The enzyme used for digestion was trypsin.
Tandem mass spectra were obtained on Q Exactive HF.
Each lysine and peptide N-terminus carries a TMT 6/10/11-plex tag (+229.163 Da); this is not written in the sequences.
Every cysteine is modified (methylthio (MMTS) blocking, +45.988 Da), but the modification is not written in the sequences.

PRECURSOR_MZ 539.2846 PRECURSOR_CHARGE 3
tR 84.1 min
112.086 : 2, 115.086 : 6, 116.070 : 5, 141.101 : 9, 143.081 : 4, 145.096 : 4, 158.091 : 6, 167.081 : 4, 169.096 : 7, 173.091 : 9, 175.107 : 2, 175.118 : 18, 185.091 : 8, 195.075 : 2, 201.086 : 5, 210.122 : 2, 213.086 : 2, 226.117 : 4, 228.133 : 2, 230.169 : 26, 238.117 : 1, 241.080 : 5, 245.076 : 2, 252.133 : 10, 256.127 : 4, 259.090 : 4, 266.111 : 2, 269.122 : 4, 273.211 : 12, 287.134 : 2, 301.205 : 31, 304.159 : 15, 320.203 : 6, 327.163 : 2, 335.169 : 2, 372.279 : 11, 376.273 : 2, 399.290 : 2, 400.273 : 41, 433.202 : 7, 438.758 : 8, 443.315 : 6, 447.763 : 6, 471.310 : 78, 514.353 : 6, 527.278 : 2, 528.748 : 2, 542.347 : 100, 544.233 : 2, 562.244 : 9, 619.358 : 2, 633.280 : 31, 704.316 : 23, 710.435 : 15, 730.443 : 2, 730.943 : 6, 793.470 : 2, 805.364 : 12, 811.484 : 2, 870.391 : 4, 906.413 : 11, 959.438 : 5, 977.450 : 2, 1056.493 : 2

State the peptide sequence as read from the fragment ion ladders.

For the precursor at m/z 539.2846 in charge state 3+, the neutral mass is 1614.832 Da.

y-ion ladder, read starting at the C-terminus, from H2O plus a proton (19.018):
y1 175.118: +156.100 = R
y2 304.159: +129.041 = E
y3 433.202: +129.043 = E
y4 562.244: +129.042 = E
y5 633.280: +71.036 = A
y6 704.316: +71.036 = A
y7 805.364: +101.048 = T
y8 906.413: +101.049 = T
y9 977.450: +71.037 = A
MH+ minus the last y ion: 638.39 = a gap, not read here

b fragments, read from the N-terminus, starting with one proton (1.007):
b1 301.205: +300.198 = A with the terminal +229.16
b2 400.273: +99.068 = V
b3 471.310: +71.037 = A
b4 542.347: +71.037 = A
b6 710.435: +168.088 = a gap that could be A + P
b7 811.484: +101.049 = T

Between the cleavages of b 542.347 and y 977.450, by the precursor mass: 97.05 = P

Peptide matched to the spectrum: AVAAPATTAAEEER, computed mass 1614.842 Da.

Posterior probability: 99%
Explained peaks: [(112.09, "R-17 immonium"), (115.09, "int(AA-28)"), (141.10, "int(AP-28)"), (143.08, "int(AA)"), (145.10, "int(AT-28)"), (158.09, "y_1-17"), (169.10, "int(AP)"), (173.09, "int(AT)"), (175.12, "y_1"), (201.09, "int(AE)"), (230.17, "cleaved tag"), (241.08, "int(EE-18)"), (259.09, "int(EE)"), (273.21, "a_1"), (287.13, "y_2-17"), (301.21, "b_1"), (304.16, "y_2"), (372.28, "a_2"), (400.27, "b_2"), (433.20, "y_3"), (443.32, "a_3"), (471.31, "b_3"), (514.35, "a_4"), (528.75, "y_10-18^2+"), (542.35, "b_4"), (544.23, "y_4-18"), (562.24, "y_4"), (633.28, "y_5"), (704.32, "y_6"), (710.44, "b_6"), (793.47, "b_7-18"), (805.36, "y_7"), (811.48, "b_7"), (906.41, "y_8"), (959.44, "y_9-18"), (977.45, "y_9"), (1056.49, "y_10-18")]